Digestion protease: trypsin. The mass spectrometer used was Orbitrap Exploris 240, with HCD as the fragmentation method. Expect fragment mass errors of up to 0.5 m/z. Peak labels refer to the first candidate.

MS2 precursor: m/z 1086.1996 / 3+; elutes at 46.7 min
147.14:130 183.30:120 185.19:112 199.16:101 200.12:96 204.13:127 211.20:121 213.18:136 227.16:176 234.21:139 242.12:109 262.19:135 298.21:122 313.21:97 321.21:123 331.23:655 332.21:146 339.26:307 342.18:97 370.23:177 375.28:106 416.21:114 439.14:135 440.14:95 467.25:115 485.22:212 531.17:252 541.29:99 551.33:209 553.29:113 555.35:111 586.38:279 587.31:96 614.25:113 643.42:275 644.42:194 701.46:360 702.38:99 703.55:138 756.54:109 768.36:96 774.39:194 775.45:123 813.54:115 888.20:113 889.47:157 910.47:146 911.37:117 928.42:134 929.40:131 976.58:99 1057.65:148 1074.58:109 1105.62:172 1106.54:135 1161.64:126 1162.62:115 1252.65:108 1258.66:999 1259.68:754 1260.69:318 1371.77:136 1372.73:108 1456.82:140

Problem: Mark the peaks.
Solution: y1 at 147.14 | y2 at 234.21 | y3-H2O at 313.21 | b3-H2O at 321.21 | y3 at 331.23 | b3 at 339.26 | b5 at 551.33 | b10²⁺ at 553.29 | y6 at 586.38 | y6 iso1 at 587.31 | y7 at 643.42 | b14²⁺ at 756.54 | y8 at 774.39 | y8 iso1 at 775.45 | b15²⁺ at 813.54 | y9 at 889.47 | b9 at 976.58 | y11 at 1074.58 | b10 at 1105.62 | b10 iso1 at 1106.54 | y12 at 1161.64 | y12 iso1 at 1162.62 | b11 at 1252.65 | y13 at 1258.66 | y13 iso1 at 1259.68 | y14 at 1371.77 | y14 iso1 at 1372.73

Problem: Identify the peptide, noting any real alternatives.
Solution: KPIPDPEAQEFSTANFLLPSGQDMGPSAPSK (prob. 99%)

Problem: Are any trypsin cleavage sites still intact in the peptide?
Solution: Zero.

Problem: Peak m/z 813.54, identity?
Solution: That's b15²⁺ at m/z 813.54, in other words the first 15 residues (KPIPDPEAQEFSTAN), charge 2+.

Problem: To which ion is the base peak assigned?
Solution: m/z 1258.66 = y13; the last 13 residues (PSGQDMGPSAPSK), charge 1+.

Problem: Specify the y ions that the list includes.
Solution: y1, y2, y3, y6, y7, y8, y9, y11, y12, y13 and y14.